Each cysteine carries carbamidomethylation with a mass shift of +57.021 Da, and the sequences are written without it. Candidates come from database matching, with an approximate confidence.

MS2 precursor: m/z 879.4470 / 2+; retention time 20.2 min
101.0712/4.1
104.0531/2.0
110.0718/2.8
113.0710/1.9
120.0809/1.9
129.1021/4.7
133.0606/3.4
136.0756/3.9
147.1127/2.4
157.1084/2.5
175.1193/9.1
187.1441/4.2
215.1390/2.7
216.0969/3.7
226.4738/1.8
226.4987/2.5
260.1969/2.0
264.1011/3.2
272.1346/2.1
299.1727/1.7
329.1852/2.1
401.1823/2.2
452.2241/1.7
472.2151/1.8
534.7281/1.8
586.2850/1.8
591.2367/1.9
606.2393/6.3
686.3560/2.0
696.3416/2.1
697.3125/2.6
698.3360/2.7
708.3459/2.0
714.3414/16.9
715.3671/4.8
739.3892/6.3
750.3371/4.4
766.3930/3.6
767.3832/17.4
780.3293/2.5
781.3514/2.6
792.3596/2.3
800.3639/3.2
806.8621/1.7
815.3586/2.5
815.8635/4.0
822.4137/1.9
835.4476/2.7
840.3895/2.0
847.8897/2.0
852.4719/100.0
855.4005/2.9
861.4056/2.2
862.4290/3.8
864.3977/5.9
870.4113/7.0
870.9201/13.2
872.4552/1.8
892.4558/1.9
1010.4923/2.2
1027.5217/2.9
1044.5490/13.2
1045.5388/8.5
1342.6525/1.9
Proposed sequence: RDEAIEPPFSAEQLR
Certainty: fairly confident, 90%
Lower-ranked matches: nothing close
Mods: none | Elemental formula: C76H120N22O26 | Error: +2.9 ppm | Cleavages seen: 5 of 14 | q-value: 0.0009 | Precursor neutral mass: 1756.879 Da
Ions assigned: 101.0712 (immonium Q), 120.0809 (immonium F), 157.1084 (y1-H2O), 175.1193 (y1), 272.1346 (b2), 401.1823 (b3), 472.2151 (b4), 686.3560 (y6-NH3), 696.3416 (b6-H2O), 697.3125 (b6-NH3), 714.3414 (b6), 1027.5217 (y9-NH3), 1044.5490 (y9)

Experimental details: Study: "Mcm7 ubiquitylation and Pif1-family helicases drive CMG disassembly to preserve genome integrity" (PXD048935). The sample was taken from Saccharomyces cerevisiae. Conditions of this sample: strain: W303 background; material: cell extract immunoprecipitate; time: mid S-phase; extract: IgG immunoprecipitation, gel lane cut into 40 slices. The peptides come from proteins digested with trypsin. What were the spectra measured on? Orbitrap Exploris 480.